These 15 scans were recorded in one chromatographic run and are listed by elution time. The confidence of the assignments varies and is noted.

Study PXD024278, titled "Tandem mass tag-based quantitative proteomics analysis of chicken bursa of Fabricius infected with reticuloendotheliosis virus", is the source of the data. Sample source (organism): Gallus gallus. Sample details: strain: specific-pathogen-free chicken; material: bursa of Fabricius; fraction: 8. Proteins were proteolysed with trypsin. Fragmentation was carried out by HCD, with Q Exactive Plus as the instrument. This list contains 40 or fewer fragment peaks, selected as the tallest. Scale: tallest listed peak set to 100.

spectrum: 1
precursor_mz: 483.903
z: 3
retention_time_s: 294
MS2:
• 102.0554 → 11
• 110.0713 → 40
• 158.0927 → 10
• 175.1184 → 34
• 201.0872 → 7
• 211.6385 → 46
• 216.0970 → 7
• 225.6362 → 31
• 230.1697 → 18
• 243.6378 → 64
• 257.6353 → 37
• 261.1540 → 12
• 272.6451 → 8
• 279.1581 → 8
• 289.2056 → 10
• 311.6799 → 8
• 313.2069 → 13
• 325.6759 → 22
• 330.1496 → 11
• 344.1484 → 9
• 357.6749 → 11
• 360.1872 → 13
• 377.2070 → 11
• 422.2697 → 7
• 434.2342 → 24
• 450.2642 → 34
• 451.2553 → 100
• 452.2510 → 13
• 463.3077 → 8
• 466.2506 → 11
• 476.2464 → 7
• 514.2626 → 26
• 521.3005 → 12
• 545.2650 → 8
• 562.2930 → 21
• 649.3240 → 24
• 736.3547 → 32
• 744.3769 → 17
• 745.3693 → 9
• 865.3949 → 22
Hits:
  (+229.16)-M(+15.99)HAESSQTSAR	99%
Organism: Gallus gallus
Annotation:
imm. E 102.0554
imm. H 110.0713
y(1)-NH3 158.0927
y(1) 175.1184
whole tag 230.1697
b(2)++ 257.6353
y(5)-H2O++ 272.6451
b(4)++ 357.6749
b(1) 377.2070
y(4) 434.2342
b(2)-CH4SO 450.2642
b(2) 514.2626
b(3)-CH4SO 521.3005
y(5)-NH3 545.2650
y(5) 562.2930
y(6) 649.3240
y(7) 736.3547
y(8) 865.3949

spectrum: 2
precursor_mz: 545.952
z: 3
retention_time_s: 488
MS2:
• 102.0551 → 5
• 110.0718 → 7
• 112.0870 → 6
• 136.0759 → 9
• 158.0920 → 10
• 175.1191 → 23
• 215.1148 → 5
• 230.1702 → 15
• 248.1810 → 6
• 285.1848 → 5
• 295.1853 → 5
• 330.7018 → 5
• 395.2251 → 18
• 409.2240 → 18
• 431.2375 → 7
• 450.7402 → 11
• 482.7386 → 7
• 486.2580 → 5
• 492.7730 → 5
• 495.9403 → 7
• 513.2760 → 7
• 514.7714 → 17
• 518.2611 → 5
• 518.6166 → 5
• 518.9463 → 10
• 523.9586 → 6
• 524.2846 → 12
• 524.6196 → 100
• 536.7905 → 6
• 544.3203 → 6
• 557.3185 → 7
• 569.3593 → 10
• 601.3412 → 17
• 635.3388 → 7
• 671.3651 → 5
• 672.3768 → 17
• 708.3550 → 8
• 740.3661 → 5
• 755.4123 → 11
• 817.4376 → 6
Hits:
  (+229.16)-RGSSAEM(+15.99)AGLQAGR	90%
Organism: Gallus gallus
Annotation:
imm. E 102.0551
imm. R-NH3 112.0870
y(1)-NH3 158.0920
y(1) 175.1191
y(2)-NH3 215.1148
whole tag 230.1702
b(6)++ 409.2240
y(4) 431.2375
b(7)++ 482.7386
b(8)++ 518.2611
precursor-CH4SO+++ 524.6196
y(5) 544.3203
y(6) 601.3412
b(5)-NH3 671.3651
y(7) 672.3768
y(8)-CH4SO 755.4123
b(6) 817.4376

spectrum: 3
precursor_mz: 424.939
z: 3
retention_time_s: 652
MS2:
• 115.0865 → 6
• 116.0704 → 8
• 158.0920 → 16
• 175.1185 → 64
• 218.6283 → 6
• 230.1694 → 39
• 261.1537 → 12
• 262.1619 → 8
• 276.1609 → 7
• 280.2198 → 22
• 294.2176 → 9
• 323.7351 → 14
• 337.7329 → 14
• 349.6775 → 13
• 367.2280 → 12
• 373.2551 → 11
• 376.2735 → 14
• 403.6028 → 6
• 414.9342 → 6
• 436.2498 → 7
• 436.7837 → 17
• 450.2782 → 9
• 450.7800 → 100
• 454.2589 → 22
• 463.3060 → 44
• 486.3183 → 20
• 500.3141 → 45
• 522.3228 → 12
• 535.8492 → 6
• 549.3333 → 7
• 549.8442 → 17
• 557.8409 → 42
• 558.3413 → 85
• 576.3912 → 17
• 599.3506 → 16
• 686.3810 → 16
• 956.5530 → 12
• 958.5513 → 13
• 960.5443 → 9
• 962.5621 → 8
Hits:
  (+229.16)-K(+229.16)SPEVVR	98%
Organism: Gallus gallus
Annotation:
y(1)-NH3 158.0920
y(1) 175.1185
whole tag 230.1694
b(1)++ 294.2176
b(2)++ 337.7329
y(3) 373.2551
b(4)++ 450.7800
b(5)++ 500.3141
b(6)++ 549.8442
y(5) 599.3506
y(6) 686.3810

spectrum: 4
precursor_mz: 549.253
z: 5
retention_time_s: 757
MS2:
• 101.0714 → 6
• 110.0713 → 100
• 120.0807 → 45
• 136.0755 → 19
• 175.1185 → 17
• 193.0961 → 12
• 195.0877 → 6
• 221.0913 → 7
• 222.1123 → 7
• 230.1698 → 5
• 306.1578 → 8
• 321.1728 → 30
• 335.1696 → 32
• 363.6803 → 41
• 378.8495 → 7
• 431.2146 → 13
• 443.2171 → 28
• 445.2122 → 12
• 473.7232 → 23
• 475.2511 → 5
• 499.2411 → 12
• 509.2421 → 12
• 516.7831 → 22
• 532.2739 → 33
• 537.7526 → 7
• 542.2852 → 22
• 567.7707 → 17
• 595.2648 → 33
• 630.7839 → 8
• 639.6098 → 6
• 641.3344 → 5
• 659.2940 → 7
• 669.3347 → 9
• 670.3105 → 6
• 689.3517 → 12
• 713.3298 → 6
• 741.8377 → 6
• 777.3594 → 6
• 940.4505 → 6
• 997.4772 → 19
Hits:
  (+229.16)-GMGGHGYGAGDAGSGFHGGGHFVHMR	99%
Annotation:
imm. H 110.0713
imm. F 120.0807
imm. Y 136.0755
y(1) 175.1185
int. GY-CO 193.0961
int. GH 195.0877
int. GY 221.0913
y(3)++ 222.1123
whole tag 230.1698
y(2) 306.1578
b(5)++ 335.1696
b(6)++ 363.6803
y(10)+++ 378.8495
y(3) 443.2171
b(7)++ 445.2122
b(8)++ 473.7232
b(3) 475.2511
y(9)++ 499.2411
b(9)++ 509.2421
b(4) 532.2739
b(10)++ 537.7526
y(4) 542.2852
y(10)++ 567.7707
b(11)++ 595.2648
b(12)++ 630.7839
b(20)+++ 639.6098
a(5) 641.3344
b(13)++ 659.2940
b(5) 669.3347
y(5) 689.3517
y(13)++ 713.3298
y(14)++ 741.8377
y(15)++ 777.3594
y(8) 940.4505
y(9) 997.4772

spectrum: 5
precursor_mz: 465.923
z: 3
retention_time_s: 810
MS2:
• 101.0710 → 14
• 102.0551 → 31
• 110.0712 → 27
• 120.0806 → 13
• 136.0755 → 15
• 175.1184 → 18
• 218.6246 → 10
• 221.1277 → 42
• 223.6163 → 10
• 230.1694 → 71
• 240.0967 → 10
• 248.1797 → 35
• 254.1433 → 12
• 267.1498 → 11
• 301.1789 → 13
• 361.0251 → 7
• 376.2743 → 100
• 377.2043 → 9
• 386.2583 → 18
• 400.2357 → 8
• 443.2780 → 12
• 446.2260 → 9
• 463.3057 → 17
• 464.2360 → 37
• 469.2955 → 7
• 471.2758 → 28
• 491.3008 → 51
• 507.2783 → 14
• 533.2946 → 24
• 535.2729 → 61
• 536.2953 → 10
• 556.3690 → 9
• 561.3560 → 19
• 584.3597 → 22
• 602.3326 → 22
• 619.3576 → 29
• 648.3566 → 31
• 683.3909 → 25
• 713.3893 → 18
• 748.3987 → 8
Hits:
  (+229.16)-M(+15.99)SALEQDK(+229.16)	99%
Organism: Gallus gallus
Annotation:
imm. Q 101.0710
imm. E 102.0551
whole tag 230.1694
y(3)-H2O++ 301.1789
y(1) 376.2743
b(1) 377.2043
b(2)-CH4SO 400.2357
b(2)-H2O 446.2260
b(2) 464.2360
b(3)-CH4SO 471.2758
y(2) 491.3008
a(3) 507.2783
b(3) 535.2729
b(4)-CH4SO 584.3597
y(3)-NH3 602.3326
y(3) 619.3576
b(4) 648.3566
y(4) 748.3987

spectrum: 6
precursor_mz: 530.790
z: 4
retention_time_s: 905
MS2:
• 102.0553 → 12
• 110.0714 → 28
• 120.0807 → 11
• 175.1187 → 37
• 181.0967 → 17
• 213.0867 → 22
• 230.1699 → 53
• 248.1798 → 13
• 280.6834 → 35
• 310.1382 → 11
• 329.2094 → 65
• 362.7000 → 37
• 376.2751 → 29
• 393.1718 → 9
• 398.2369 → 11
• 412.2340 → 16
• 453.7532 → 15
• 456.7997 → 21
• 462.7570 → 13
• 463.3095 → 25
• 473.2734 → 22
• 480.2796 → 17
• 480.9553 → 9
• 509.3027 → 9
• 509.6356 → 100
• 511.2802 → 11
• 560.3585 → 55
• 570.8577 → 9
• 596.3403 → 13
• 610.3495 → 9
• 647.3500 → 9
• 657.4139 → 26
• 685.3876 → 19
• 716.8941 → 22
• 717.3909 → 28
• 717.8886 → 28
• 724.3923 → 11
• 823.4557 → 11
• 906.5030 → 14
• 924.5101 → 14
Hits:
  (+229.16)-SHGVNVTPDPTEPPSK(+229.16)	99%
Organism: Gallus gallus
Annotation:
imm. E 102.0553
imm. H 110.0714
int. PD 213.0867
whole tag 230.1699
y(3)++ 280.6834
int. PDP 310.1382
y(4)++ 329.2094
b(5)++ 362.7000
y(1) 376.2751
b(6)++ 412.2340
b(7)-H2O++ 453.7532
b(7)++ 462.7570
y(2) 463.3095
b(3) 511.2802
y(3) 560.3585
b(4) 610.3495
y(4) 657.4139
b(5) 724.3923
b(6) 823.4557
b(7)-H2O 906.5030
b(7) 924.5101

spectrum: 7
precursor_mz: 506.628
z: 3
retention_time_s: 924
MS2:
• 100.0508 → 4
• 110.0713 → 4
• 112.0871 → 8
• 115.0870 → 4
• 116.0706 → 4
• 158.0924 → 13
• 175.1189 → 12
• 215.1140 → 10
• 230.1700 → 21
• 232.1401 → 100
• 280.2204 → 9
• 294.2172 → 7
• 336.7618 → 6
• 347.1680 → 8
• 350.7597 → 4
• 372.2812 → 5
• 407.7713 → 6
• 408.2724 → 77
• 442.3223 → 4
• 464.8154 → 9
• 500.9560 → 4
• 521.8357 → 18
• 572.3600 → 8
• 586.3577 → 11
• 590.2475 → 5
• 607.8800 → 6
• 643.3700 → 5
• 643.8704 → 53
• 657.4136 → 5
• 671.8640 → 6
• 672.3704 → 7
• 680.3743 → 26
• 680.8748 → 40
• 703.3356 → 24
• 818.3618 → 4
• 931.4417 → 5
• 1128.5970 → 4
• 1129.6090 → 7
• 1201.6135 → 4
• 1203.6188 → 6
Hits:
  (+229.16)-K(+229.16)LDLNEDGR	99%
Organism: Gallus gallus
Annotation:
imm. R-NH3 112.0871
y(1)-NH3 158.0924
y(1) 175.1189
y(2)-NH3 215.1140
whole tag 230.1700
y(2) 232.1401
b(1)++ 294.2172
y(3) 347.1680
b(2)++ 350.7597
b(3)++ 408.2724
b(4)++ 464.8154
precursor-NH3+++ 500.9560
b(5)++ 521.8357
b(6)++ 586.3577
y(5) 590.2475
b(7)++ 643.8704
y(6) 703.3356
y(7) 818.3618
y(8) 931.4417

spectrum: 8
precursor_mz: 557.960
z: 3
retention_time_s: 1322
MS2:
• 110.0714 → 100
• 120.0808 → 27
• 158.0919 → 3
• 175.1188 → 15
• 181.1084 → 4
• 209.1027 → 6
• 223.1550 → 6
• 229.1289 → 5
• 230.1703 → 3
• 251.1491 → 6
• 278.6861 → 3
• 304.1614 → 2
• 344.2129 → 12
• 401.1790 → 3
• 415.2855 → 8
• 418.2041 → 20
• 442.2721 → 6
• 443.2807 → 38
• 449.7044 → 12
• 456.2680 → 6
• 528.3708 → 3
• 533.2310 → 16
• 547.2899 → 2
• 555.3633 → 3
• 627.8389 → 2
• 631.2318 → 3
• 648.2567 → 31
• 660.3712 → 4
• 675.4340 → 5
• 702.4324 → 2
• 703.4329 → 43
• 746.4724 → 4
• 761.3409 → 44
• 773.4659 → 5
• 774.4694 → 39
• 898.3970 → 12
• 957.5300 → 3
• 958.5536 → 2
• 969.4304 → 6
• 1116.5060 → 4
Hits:
  (+229.16)-NVLFAHLDDNER	99%
Annotation:
imm. H 110.0714
imm. F 120.0808
y(1)-NH3 158.0919
y(1) 175.1188
int. AH-CO 181.1084
int. AH 209.1027
int. HL-CO 223.1550
whole tag 230.1703
int. HL 251.1491
y(2) 304.1614
b(1) 344.2129
y(3)-NH3 401.1790
a(2) 415.2855
y(3) 418.2041
b(2) 443.2807
y(7)++ 449.7044
b(6)++ 456.2680
a(3) 528.3708
y(4) 533.2310
b(9)++ 627.8389
y(5)-NH3 631.2318
y(5) 648.2567
a(4) 675.4340
b(4) 703.4329
a(5) 746.4724
y(6) 761.3409
b(5) 774.4694
y(7) 898.3970
y(8) 969.4304
y(9) 1116.5060

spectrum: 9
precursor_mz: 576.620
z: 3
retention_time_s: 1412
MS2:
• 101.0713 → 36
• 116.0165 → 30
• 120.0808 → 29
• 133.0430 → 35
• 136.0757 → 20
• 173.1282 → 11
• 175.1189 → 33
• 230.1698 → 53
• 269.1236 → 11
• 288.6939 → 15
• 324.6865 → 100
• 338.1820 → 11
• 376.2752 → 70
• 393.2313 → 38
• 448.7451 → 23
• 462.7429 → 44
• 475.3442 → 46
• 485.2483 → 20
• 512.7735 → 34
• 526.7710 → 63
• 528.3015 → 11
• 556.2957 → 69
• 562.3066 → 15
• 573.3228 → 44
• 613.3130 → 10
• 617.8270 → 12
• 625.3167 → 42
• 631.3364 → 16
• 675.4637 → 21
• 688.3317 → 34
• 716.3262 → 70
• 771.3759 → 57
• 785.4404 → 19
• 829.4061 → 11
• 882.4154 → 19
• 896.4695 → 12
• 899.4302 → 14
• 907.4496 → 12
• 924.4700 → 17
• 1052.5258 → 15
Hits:
  (+229.16)-YYC(+57.02)LQGTQFYR	99%
Annotation:
imm. Q 101.0713
imm. F 120.0808
imm. C(cam) 133.0430
imm. Y 136.0757
y(1) 175.1189
whole tag 230.1698
y(2) 338.1820
b(1) 393.2313
y(3) 485.2483
a(2) 528.3015
b(2) 556.2957
y(4) 613.3130
a(3) 688.3317
b(3) 716.3262
y(6) 771.3759
b(4) 829.4061
y(7)-NH3 882.4154
y(7) 899.4302

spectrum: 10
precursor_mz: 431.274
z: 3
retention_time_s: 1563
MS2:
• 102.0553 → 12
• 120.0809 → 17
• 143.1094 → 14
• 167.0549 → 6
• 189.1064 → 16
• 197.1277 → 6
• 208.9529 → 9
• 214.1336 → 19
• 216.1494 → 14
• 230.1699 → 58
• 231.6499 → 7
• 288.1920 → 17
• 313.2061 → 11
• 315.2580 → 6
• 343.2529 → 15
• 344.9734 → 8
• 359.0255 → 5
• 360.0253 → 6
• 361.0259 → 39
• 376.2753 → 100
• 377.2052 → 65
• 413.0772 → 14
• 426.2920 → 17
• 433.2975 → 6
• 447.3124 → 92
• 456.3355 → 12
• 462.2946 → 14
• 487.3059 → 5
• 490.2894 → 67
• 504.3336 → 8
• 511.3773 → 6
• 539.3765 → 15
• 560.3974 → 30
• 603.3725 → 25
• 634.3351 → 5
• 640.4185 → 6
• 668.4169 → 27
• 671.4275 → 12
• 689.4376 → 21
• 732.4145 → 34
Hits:
  (+229.16)-M(+15.99)LLELAK(+229.16)	60%
  (+229.16)-M(+15.99)LIELAK(+229.16)	40%
Annotation (first sequence):
imm. E 102.0553
whole tag 230.1699
y(1) 376.2753
b(1) 377.2052
b(2)-CH4SO 426.2920
y(2) 447.3124
a(2) 462.2946
b(2) 490.2894
b(3)-CH4SO 539.3765
y(3) 560.3974
b(3) 603.3725
b(4)-CH4SO 668.4169
y(4)-H2O 671.4275
y(4) 689.4376
b(4) 732.4145

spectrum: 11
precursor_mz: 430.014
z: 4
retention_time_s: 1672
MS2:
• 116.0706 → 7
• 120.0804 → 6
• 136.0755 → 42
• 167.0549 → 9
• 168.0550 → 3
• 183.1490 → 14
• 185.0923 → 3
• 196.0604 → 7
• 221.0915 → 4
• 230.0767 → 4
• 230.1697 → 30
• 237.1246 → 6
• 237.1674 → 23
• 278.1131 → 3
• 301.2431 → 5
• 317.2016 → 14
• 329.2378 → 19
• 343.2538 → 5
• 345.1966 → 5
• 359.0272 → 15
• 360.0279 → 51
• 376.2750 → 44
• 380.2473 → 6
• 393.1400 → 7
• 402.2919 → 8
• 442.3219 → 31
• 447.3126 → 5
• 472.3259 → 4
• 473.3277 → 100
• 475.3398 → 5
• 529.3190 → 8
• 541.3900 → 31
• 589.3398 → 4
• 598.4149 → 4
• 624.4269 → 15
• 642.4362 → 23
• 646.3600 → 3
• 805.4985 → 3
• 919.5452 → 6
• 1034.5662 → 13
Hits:
  (+229.16)-VLVTYGGDPIPK(+229.16)	99%
Annotation:
imm. Y 136.0755
int. YG 221.0915
int. GGD 230.0767
whole tag 230.1697
y(2)++ 237.1674
int. YGG 278.1131
a(1) 301.2431
b(1) 329.2378
y(1) 376.2750
int. YGGD 393.1400
b(2) 442.3219
y(2) 473.3277
b(3) 541.3900
b(4)-H2O 624.4269
b(4) 642.4362
b(5) 805.4985
b(7) 919.5452
b(8) 1034.5662

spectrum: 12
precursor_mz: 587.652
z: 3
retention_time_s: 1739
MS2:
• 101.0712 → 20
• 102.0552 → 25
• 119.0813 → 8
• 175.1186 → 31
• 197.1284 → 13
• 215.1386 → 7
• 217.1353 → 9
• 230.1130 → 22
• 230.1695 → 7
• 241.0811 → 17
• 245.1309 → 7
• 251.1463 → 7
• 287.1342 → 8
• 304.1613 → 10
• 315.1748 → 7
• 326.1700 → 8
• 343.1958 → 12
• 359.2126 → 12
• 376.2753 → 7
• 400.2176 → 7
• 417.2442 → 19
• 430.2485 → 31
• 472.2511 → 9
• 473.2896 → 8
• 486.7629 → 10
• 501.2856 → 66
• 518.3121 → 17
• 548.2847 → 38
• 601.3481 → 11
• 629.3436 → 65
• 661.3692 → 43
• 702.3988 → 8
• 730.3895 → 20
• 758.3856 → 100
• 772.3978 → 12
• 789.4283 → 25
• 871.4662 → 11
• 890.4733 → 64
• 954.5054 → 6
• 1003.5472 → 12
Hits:
  (+229.16)-EAAQEITQLMIER	99%
Organism: Gallus gallus
Annotation:
imm. Q 101.0712
imm. E 102.0552
y(1) 175.1186
int. IT-H2O 197.1284
int. IT 215.1386
int. LM-CO 217.1353
int. TQ 230.1130
whole tag 230.1695
int. LM 245.1309
y(2)-NH3 287.1342
y(2) 304.1613
int. ITQ 343.1958
b(1) 359.2126
y(3)-NH3 400.2176
y(3) 417.2442
b(2) 430.2485
a(3) 473.2896
b(3) 501.2856
y(4) 548.2847
a(4) 601.3481
b(4) 629.3436
y(5) 661.3692
a(5) 730.3895
b(5) 758.3856
y(6)-NH3 772.3978
y(6) 789.4283
b(6) 871.4662
y(7) 890.4733
b(7)-H2O 954.5054

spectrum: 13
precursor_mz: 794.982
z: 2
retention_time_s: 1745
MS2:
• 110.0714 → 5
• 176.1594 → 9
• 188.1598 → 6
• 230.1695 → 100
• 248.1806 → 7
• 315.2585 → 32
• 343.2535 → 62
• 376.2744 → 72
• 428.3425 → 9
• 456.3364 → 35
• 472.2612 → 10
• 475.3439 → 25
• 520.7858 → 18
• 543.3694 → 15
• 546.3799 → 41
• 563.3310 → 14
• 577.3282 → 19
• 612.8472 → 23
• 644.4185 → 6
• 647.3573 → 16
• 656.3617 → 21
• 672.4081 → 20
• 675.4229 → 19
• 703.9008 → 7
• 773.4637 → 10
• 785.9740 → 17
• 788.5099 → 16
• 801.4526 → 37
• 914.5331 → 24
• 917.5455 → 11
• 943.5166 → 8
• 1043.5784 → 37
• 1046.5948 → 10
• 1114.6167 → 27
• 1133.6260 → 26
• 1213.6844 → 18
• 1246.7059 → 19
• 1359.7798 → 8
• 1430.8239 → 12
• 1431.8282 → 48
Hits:
  (+229.16)-LLSEELEAVK(+229.16)	99%
Organism: Gallus gallus
Annotation:
whole tag 230.1695
a(1) 315.2585
b(1) 343.2535
y(1) 376.2744
a(2) 428.3425
b(2) 456.3364
y(2) 475.3439
b(3) 543.3694
y(3) 546.3799
a(4) 644.4185
b(4) 672.4081
y(4) 675.4229
a(5) 773.4637
precursor-H2O++ 785.9740
y(5) 788.5099
b(5) 801.4526
b(6) 914.5331
y(6) 917.5455
b(7) 1043.5784
y(7) 1046.5948
b(8) 1114.6167
y(8) 1133.6260
b(9) 1213.6844
y(9) 1246.7059

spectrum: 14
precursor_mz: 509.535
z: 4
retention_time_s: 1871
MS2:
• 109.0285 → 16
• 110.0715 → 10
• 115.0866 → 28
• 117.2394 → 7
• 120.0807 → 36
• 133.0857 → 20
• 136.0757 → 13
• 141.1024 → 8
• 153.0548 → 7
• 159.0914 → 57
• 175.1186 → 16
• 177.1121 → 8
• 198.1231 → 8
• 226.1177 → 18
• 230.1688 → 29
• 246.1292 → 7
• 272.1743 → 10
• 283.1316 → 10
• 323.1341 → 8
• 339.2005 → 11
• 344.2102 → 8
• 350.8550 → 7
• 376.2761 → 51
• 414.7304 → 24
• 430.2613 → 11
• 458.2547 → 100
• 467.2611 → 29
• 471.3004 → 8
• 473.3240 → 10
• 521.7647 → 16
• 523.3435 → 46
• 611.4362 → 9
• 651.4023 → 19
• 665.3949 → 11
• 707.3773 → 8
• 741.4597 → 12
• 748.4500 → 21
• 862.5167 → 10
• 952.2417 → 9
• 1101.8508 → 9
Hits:
  (+229.16)-NNPATFWINPQFK(+229.16)	99%
Annotation:
imm. F 120.0807
imm. W 159.0914
int. PQ-CO 198.1231
int. PQ 226.1177
whole tag 230.1688
b(1) 344.2102
y(1) 376.2761
a(2) 430.2613
b(2) 458.2547
y(2) 523.3435
y(3) 651.4023
y(4) 748.4500

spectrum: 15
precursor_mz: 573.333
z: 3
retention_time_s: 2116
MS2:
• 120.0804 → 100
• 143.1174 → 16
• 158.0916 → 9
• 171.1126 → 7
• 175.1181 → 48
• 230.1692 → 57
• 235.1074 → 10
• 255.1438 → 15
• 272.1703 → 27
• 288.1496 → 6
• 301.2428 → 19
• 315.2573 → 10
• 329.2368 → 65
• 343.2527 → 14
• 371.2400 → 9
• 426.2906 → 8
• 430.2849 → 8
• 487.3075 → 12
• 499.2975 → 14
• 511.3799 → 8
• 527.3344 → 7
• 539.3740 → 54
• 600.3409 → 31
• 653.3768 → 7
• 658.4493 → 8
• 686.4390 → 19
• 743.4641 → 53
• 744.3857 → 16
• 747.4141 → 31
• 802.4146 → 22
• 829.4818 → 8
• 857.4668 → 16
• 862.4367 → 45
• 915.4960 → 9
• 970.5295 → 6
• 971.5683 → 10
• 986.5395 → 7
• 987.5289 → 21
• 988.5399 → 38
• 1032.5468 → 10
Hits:
  (+229.16)-VPLFGIDFTQVPR	99%
Organism: Gallus gallus
Annotation:
imm. F 120.0804
int. GI-CO 143.1174
y(1)-NH3 158.0916
int. GI 171.1126
y(1) 175.1181
whole tag 230.1692
y(2)-NH3 255.1438
y(2) 272.1703
a(1) 301.2428
b(1) 329.2368
y(3) 371.2400
b(2) 426.2906
y(4) 499.2975
a(3) 511.3799
b(3) 539.3740
y(5) 600.3409
a(4) 658.4493
b(4) 686.4390
b(5) 743.4641
y(6) 747.4141
y(7) 862.4367
b(7) 971.5683
y(9) 1032.5468